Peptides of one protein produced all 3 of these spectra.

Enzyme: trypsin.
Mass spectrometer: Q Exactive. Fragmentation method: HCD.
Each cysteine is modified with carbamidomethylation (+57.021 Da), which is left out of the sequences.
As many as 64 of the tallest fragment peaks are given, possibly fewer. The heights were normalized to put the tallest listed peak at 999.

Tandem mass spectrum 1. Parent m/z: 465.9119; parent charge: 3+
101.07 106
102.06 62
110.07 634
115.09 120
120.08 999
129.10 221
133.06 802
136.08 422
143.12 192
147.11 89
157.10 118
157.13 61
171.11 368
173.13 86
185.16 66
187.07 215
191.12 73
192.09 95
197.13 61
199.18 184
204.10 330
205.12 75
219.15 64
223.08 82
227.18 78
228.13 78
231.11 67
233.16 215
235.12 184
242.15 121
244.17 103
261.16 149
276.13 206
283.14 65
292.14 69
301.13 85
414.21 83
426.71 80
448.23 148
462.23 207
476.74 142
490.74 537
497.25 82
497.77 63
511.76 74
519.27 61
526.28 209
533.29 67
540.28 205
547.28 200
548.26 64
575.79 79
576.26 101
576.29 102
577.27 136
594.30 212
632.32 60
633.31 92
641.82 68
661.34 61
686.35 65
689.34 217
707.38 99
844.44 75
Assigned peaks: 110.07 is immonium H | 120.08 is immonium F | 129.10 is int GV-28 | 133.06 is y1 | 136.08 is immonium Y | 143.12 is a2 | 157.10 is int GV | 171.11 is b2 | 187.07 is y2-17 | 204.10 is y2 | 228.13 is int GVA | 235.12 is int PH | 242.15 is b3 | 276.13 is int GAF | 292.14 is int PHG | 301.13 is int YH | 414.21 is y8-17^2 | 497.25 is y5 | 547.28 is b10^2 | 577.27 is y6-17 | 594.30 is y6 | 633.31 is y12-17^2 | 641.82 is y12^2 | 661.34 is a6 | 689.34 is b6 | 707.38 is y7 | 844.44 is y8
Best match: LGAFYHLPHGVAN
Confidence: 0.99

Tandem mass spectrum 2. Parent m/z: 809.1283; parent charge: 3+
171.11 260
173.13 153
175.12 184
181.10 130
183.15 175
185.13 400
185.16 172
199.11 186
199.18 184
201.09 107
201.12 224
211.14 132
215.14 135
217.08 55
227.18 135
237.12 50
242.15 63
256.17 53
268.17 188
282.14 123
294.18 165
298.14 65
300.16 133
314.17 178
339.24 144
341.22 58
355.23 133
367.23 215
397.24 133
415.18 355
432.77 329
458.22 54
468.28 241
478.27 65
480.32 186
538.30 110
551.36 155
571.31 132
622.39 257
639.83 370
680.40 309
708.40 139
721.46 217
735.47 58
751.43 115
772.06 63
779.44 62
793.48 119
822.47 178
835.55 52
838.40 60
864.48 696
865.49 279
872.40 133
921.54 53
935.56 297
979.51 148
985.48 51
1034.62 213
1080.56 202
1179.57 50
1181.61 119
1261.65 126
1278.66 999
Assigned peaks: 185.13 is b2 | 242.15 is int AAV | 256.17 is int IAA | 268.17 is int PLG | 282.14 is int PTT-18 | 294.18 is y2 | 298.14 is int AEP | 300.16 is int PTT | 314.17 is b3 | 341.22 is int GVIA | 355.23 is int VIAA | 367.23 is int PLGV | 415.18 is int PTTN[Deamidated] | 458.22 is int PTSTA | 480.32 is int PLGVI | 551.36 is int PLGVIA | 571.31 is int PTSTAI | 639.83 is y12^2 | 680.40 is b7 | 793.48 is b8 | 864.48 is y8 | 935.56 is b10 | 979.51 is y9 | 1034.62 is b11 | 1080.56 is y10 | 1181.61 is y11 | 1278.66 is y12
Best match: IAEPLGVIAAVIPTTN[Deamidated]PTSTAIFK
Confidence: 0.99

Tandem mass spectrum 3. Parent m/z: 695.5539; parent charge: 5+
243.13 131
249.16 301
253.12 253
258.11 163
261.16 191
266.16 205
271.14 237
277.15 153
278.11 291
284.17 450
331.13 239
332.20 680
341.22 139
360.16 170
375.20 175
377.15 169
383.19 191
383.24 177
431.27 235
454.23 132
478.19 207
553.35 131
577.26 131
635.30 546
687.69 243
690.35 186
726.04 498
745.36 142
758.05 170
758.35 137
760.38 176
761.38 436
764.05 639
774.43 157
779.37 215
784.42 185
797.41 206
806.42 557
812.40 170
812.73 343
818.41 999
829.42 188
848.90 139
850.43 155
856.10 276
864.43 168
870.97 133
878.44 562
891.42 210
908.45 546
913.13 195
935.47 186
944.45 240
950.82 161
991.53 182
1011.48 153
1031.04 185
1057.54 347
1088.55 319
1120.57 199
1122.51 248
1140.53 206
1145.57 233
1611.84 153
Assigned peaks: 249.16 is int LY-28 | 261.16 is int FI | 266.16 is y2-18 | 277.15 is int LY | 278.11 is int YN | 284.17 is y2 | 331.13 is int TDN | 332.20 is b3 | 375.20 is int NFL | 377.15 is int DNF | 383.24 is y3 | 431.27 is b4 | 478.19 is int TDNF | 553.35 is y5 | 687.69 is y18^3 | 726.04 is y19^3 | 761.38 is b7 | 764.05 is y20^3 | 774.43 is y14-64^2 | 797.41 is y14-18^2 | 806.42 is y14^2 | 812.40 is y7-17 | 818.41 is y21^3 | 829.42 is y7 | 856.10 is y22^3 | 891.42 is b8-17 | 908.45 is b8 | 944.45 is y8 | 1031.04 is y18^2 | 1057.54 is y9 | 1088.55 is y19^2 | 1145.57 is y20^2 | 1611.84 is y14
Best match: AFIVTDNFLYNN[Deamidated]GYTKPITDKLDEM[Oxidation]GIVHK
Confidence: 0.95

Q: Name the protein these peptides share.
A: Aldehyde-alcohol dehydrogenase (Cthe_0423, A3DCI2, Acetivibrio thermocellus).

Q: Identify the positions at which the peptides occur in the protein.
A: IAEPLGVIAAVIPTTNPTSTAIFK (108-131), AFIVTDNFLYNNGYTKPITDKLDEMGIVHK (489-518), LGAFYHLPHGVAN (736-748).

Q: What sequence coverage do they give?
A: They cover 8% of the protein, 67 of its 873 residues.